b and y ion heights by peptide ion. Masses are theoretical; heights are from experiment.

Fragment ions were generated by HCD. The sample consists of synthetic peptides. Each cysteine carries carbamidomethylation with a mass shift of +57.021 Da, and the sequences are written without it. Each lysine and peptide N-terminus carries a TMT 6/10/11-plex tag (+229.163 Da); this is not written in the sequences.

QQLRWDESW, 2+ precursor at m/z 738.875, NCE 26
```text
1272.653   0.03 [b8]
1185.621   0.04 [b7]
1119.522   0.13 [y8]
1056.579   0.03 [b6]
991.463   0.05 [y7]
878.379   0.04 [y6]
755.473   0.07 [b4]
722.278   0.03 [y5]
636.830   0.32 [b8++]
599.371   0.08 [b3]
593.314   0.48 [b7++]
528.793   1.00 [b6++]
486.287   0.07 [b2]
471.280   0.05 [b5++]
378.240   0.11 [b4++]
358.229   0.12 [b1]
292.129   0.10 [y2]
205.097   0.10 [y1]
```

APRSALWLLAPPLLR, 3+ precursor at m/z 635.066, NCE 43
```text
1349.830   0.03 [y12]
1308.799   0.05 [b10]
1262.798   0.02 [y11]
1237.762   0.03 [b9]
1191.761   0.02 [y10]
1124.678   0.09 [b8]
1078.677   0.10 [y9]
1011.594   0.11 [b7]
892.598   0.20 [y8]
825.514   0.12 [b6]
808.498   0.32 [b13++]
801.996   0.06 [y14++]
779.514   0.46 [y7]
712.430   0.04 [b5]
703.430   0.04 [b11++]
666.430   0.50 [y6]
654.903   0.74 [b10++]
619.385   0.74 [b9++]
595.393   0.91 [y5]
562.843   1.00 [b8++]
506.301   0.68 [b7++]
498.340   0.39 [y4]
413.261   0.25 [b6++]
401.287   0.05 [y3]
356.719   0.11 [b5++]
333.719   0.01 [y6++]
321.200   0.06 [b4++]
301.207   0.21 [b1]
298.200   0.23 [y5++]
288.203   0.08 [y2]
277.684   0.20 [b3++]
249.674   0.05 [y4++]
175.119   0.92 [y1]
```

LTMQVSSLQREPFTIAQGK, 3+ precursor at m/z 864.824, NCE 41
```text
1219.688   0.26 [y9]
1217.676   0.08 [b9]
1125.609   0.07 [y18++]
1090.646   0.29 [y8]
1089.618   0.10 [b8]
1080.588   0.06 [b17++]
1075.085   0.05 [y17++]
1016.559   0.07 [b16++]
993.593   0.05 [y7]
976.534   0.18 [b7]
945.536   0.05 [y15++]
924.498   0.09 [b14++]
889.501   0.22 [b6]
873.974   0.08 [b13++]
846.525   0.25 [y6]
802.469   0.37 [b5]
751.914   0.10 [b11++]
745.477   0.22 [y5]
703.401   0.80 [b4]
688.398   0.07 [y10++]
687.392   0.16 [b10++]
632.393   0.78 [y4]
575.342   0.46 [b3]
561.356   0.44 [y3]
444.302   0.68 [b2]
433.297   0.82 [y2]
376.276   0.48 [y1]
343.254   1.00 [b1]
```

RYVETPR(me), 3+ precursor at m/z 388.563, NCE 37
```text
778.409   0.22 [y6]
615.346   0.22 [y5]
516.278   0.77 [y4]
439.750   0.24 [b5++]
389.226   0.61 [b4++]
387.235   0.48 [y3]
386.271   0.08 [b1]
324.705   0.13 [b3++]
286.187   0.64 [y2]
275.171   0.10 [b2++]
193.639   0.40 [b1++]
189.135   1.00 [y1]
143.597   0.09 [y2++]
```

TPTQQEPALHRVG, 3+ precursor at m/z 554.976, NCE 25
```text
1195.652   0.02 [b9]
1006.543   0.04 [y9]
914.478   0.27 [b6]
878.484   0.11 [y8]
785.435   0.11 [b5]
749.442   1.00 [y7]
666.859   0.05 [b10++]
657.377   0.32 [b4]
652.389   0.07 [y6]
581.352   0.09 [y5]
529.318   0.25 [b3]
503.775   0.04 [y9++]
468.268   0.17 [y4]
439.746   0.04 [y8++]
375.224   0.70 [y7++]
331.218   0.10 [b1]
291.180   0.03 [y5++]
234.638   0.04 [y4++]
175.108   0.01 [y2]
```

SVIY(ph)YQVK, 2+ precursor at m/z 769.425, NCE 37
```text
1221.648   0.08 [y7]
1162.575   0.14 [b7]
1122.580   0.16 [y6]
1063.506   0.28 [b6]
1009.496   0.18 [y5]
935.448   0.17 [b5]
772.384   0.41 [b4]
766.466   0.37 [y4]
603.403   0.29 [y3]
529.355   0.61 [b3]
475.344   0.44 [y2]
416.271   0.89 [b2]
376.276   1.00 [y1]
317.202   0.75 [b1]
```